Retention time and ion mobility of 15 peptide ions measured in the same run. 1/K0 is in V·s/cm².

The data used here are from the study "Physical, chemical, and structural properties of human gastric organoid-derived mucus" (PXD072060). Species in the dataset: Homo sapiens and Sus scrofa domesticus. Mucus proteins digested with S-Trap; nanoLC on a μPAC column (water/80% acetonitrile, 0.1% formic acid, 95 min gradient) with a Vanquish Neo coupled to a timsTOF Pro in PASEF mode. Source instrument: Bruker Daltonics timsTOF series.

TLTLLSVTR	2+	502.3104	38.0	0.809
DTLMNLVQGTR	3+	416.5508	40.3	0.736
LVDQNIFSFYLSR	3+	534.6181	58.9	0.785
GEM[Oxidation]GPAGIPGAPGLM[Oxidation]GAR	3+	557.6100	37.8	0.800
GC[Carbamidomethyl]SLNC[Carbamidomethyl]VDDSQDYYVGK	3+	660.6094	29.6	0.846
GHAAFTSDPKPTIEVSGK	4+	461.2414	26.4	0.759
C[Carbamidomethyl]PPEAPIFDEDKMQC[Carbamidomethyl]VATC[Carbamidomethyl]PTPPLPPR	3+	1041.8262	49.7	0.977
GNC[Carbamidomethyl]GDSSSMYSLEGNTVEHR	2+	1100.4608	26.7	1.173
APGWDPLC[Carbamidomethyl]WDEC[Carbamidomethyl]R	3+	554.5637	50.5	0.791
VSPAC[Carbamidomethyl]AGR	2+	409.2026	4.2	0.729
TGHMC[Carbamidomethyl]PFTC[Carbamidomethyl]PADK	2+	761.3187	21.2	0.962
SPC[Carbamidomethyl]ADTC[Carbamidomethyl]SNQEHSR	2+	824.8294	4.1	1.045
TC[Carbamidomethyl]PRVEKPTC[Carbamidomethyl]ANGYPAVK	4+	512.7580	22.6	0.824
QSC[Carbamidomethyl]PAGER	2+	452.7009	2.1	0.747
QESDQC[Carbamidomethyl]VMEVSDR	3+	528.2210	19.9	0.780